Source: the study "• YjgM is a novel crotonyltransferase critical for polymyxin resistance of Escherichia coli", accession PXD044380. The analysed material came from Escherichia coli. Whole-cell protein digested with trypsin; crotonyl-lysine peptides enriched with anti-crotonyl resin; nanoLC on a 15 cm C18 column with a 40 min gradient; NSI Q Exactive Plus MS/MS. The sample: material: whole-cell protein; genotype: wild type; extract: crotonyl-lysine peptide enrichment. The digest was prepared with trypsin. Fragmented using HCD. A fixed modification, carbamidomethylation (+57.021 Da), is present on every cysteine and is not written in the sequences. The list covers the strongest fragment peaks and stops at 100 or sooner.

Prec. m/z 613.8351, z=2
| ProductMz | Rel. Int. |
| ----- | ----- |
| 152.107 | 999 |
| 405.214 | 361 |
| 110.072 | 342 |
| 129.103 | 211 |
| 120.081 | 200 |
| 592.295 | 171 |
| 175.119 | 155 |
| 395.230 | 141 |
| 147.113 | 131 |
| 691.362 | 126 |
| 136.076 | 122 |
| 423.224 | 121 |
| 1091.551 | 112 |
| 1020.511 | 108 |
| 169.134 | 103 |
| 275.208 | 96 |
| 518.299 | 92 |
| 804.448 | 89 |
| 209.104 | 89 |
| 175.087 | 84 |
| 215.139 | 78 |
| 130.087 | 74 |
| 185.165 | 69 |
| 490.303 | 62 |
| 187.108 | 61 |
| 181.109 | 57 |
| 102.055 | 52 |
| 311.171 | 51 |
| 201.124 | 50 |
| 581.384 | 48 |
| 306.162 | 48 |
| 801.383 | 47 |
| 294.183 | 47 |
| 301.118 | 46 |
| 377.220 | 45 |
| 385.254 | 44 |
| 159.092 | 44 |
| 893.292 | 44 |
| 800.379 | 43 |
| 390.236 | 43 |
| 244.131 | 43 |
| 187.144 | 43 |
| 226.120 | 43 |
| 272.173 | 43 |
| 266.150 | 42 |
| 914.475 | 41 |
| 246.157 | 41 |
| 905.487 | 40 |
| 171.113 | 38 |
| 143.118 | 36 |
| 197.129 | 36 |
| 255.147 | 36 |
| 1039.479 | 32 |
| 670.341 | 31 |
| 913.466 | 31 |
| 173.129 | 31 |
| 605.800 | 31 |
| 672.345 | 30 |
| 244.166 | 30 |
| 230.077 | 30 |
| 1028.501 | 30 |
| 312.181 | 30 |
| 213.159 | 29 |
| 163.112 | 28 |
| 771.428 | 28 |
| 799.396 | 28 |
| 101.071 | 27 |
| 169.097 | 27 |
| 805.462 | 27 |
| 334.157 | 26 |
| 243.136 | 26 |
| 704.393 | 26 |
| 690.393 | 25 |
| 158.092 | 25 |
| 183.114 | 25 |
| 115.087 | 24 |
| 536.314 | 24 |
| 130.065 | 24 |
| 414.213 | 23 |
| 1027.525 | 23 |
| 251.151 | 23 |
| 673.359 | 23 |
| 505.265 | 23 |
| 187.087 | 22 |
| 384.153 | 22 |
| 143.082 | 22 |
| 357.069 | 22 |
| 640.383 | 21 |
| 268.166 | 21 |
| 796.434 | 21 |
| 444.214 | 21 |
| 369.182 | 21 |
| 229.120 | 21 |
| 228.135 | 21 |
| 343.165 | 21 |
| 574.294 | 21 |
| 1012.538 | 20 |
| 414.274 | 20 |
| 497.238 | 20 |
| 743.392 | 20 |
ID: AAVELAK[Crotonyl]DWR
Match confidence: 0.40
Measured neutral mass: 1225.656 Da
Fragment matches: 102.055 [Imm-E] | 115.087 [a(2)] | 143.082 [b(2)] | 158.092 [y(1)-17] | 159.092 [Imm-W] | 175.119 [y(1)] | 672.345 [y(4)] | 743.392 [y(5)]